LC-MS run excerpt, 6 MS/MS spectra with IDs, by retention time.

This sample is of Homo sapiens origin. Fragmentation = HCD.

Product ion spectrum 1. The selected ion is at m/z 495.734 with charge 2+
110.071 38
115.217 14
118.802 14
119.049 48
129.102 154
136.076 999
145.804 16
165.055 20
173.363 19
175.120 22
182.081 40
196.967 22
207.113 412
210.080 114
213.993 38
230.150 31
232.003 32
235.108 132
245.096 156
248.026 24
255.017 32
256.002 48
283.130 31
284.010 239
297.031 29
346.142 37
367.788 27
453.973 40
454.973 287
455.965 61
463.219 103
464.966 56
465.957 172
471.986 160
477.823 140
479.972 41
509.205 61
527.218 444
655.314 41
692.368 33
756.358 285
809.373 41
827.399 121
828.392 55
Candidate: YATKPM[Oxidation]TY
Reliability: confident, 99%
Monoisotopic mass: 989.4528 Da; Precursor neutral mass: 989.453 Da; Order taken from the database: P5-M6
Peak assignments: 136.076 [imm. Y]; 182.081 [y1]; 207.113 [a2]; 230.150 [int TK]; 235.108 [b2]; 245.096 [int PM[Oxidation]]; 283.130 [y2]; 346.142 [int PM[Oxidation]T]; 463.219 [y4-CH4SO]; 509.205 [y4-H2O]; 527.218 [y4]; 655.314 [y5]; 756.358 [y6]; 827.399 [y7]

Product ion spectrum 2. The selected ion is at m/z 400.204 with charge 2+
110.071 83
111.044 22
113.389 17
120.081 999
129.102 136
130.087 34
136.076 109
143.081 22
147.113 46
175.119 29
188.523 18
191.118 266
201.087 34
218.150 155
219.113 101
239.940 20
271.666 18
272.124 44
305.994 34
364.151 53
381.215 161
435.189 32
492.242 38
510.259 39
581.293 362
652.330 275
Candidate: FAAEYAK
Reliability: confident, 99%
Monoisotopic mass: 798.3912 Da; Precursor neutral mass: 798.393 Da; Order taken from the database: none
Peak assignments: 120.081 [imm. F]; 129.102 [y1-H2O]; 130.087 [y1-NH3]; 136.076 [imm. Y]; 143.081 [int AA]; 147.113 [y1]; 191.118 [a2]; 201.087 [int AE]; 218.150 [y2]; 219.113 [b2]; 272.124 [int AAE]; 364.151 [int AEY]; 381.215 [y3]; 435.189 [int AAEY]; 492.242 [y4-H2O]; 510.259 [y4]; 581.293 [y5]; 652.330 [y6]

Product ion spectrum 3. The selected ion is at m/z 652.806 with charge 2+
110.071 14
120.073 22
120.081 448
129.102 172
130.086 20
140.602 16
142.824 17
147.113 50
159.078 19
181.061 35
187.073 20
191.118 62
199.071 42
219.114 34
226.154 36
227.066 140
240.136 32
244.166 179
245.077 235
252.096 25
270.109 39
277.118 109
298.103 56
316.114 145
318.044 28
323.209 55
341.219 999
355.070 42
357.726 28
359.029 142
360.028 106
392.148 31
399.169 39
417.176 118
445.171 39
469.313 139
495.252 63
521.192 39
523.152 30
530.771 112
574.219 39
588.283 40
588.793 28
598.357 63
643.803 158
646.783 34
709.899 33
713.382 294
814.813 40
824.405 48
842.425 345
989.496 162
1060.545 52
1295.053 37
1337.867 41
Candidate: EDAFEDEKPPK
Reliability: confident, 99%
Monoisotopic mass: 1303.5932 Da; Precursor neutral mass: 1303.597 Da; Order taken from the database: none
Peak assignments: 120.081 [imm. F]; 129.102 [y1-H2O]; 130.086 [y1-NH3]; 147.113 [y1]; 159.078 [int DA-CO]; 187.073 [int DA]; 191.118 [int AF-CO]; 219.114 [int AF]; 226.154 [y2-H2O]; 227.066 [b2-H2O]; 244.166 [y2]; 245.077 [b2]; 277.118 [int FE]; 298.103 [b3-H2O]; 316.114 [b3]; 323.209 [y3-H2O]; 341.219 [y3]; 392.148 [int FED]; 445.171 [b4-H2O]; 469.313 [y4]; 495.252 [y8²⁺]; 521.192 [int FEDE]; 530.771 [y9²⁺]; 574.219 [b5-H2O]; 588.283 [y10²⁺]; 598.357 [y5]; 643.803 [parent-H2O²⁺]; 713.382 [y6]; 842.425 [y7]; 989.496 [y8]

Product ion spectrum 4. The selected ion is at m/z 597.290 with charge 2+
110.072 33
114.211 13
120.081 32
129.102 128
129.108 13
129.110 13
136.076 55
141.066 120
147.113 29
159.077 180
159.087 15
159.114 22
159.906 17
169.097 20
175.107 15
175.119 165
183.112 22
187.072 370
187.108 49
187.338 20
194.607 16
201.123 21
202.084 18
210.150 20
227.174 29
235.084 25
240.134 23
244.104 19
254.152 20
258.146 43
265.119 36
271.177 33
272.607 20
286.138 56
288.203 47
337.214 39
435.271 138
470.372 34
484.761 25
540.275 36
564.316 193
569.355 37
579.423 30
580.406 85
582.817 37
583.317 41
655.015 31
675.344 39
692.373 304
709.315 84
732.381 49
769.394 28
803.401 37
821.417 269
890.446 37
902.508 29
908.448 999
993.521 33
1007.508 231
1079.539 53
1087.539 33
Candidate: GEVSEQEFLR
Reliability: fairly confident, 90%
Monoisotopic mass: 1192.5724 Da; Precursor neutral mass: 1192.565 Da; Order taken from the database: G1-E2
Peak assignments: 120.081 [imm. F]; 159.077 [a2]; 159.114 [int VS-CO]; 169.097 [int VS-H2O]; 175.119 [y1]; 187.072 [b2]; 187.108 [int VS]; 258.146 [a3]; 271.177 [y2-NH3]; 286.138 [b3]; 288.203 [y2]; 435.271 [y3]; 564.316 [y4]; 675.344 [y5-NH3]; 692.373 [y5]; 803.401 [y6-H2O]; 821.417 [y6]; 890.446 [y7-H2O]; 908.448 [y7]; 1007.508 [y8]

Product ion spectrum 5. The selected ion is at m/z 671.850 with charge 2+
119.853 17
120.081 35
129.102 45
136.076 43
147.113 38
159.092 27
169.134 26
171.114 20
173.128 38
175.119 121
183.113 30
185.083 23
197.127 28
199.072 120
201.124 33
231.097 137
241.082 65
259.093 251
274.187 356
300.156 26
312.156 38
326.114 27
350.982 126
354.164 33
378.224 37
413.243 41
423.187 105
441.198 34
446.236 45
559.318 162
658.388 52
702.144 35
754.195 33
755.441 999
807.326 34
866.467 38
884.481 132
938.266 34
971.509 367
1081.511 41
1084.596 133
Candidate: EELSEPVLGDVR
Reliability: confident, 99%
Monoisotopic mass: 1341.6776 Da; Precursor neutral mass: 1341.685 Da; Order taken from the database: G9-D10
Peak assignments: 169.134 [int PV-CO]; 171.114 [int LG]; 173.128 [int LS-CO]; 175.119 [y1]; 183.113 [int LS-H2O]; 197.127 [int PV]; 201.124 [int LS]; 231.097 [a2]; 241.082 [b2-H2O]; 259.093 [b2]; 274.187 [y2]; 354.164 [b3-H2O]; 378.224 [y7²⁺]; 441.198 [b4-H2O]; 446.236 [y4]; 559.318 [y5]; 658.388 [y6]; 755.441 [y7]; 866.467 [y8-H2O]; 884.481 [y8]; 971.509 [y9]; 1084.596 [y10]

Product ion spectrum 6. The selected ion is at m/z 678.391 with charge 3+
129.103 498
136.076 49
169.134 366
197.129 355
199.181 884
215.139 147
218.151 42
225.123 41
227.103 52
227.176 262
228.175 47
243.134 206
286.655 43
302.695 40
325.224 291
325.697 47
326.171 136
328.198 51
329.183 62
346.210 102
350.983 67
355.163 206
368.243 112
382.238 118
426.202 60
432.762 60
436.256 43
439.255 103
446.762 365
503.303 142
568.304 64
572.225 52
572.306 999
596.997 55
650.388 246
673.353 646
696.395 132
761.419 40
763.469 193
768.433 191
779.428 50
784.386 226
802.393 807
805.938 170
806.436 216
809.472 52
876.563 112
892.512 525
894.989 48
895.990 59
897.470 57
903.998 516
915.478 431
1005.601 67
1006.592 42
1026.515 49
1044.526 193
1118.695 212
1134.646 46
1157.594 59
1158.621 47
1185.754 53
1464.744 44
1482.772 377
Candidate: LLPVKPVEIEIETPEQAK
Reliability: confident, 99%
Monoisotopic mass: 2032.1456 Da; Precursor neutral mass: 2032.151 Da; Order taken from the database: P3-V4, P6-E8, P14-E15, A17-K18
Peak assignments: 129.103 [y1-H2O]; 169.134 [int PV-CO]; 197.129 [int PV]; 199.181 [a2]; 215.139 [int EI-CO]; 218.151 [y2]; 225.123 [int EI-H2O]; 227.103 [int PE]; 227.176 [b2]; 243.134 [int EI]; 286.655 [y5²⁺]; 325.224 [int PVK]; 326.171 [int PVE]; 328.198 [y3-H2O]; 329.183 [y3-NH3]; 346.210 [y3]; 355.163 [int PEQ]; 426.202 [int PEQA]; 439.255 [int PVEI]; 572.306 [y5]; 650.388 [int PVKPVE]; 673.353 [y6]; 784.386 [y7-H2O]; 802.393 [y7]; 805.938 [y14²⁺]; 806.436 [y14²⁺ 13C]; 876.563 [b8]; 894.989 [y16-H2O²⁺]; 897.470 [y8-H2O]; 903.998 [y16²⁺]; 915.478 [y8]; 1026.515 [y9-H2O]; 1044.526 [y9]; 1118.695 [b10]; 1157.594 [y10]; 1464.744 [y13-H2O]; 1482.772 [y13]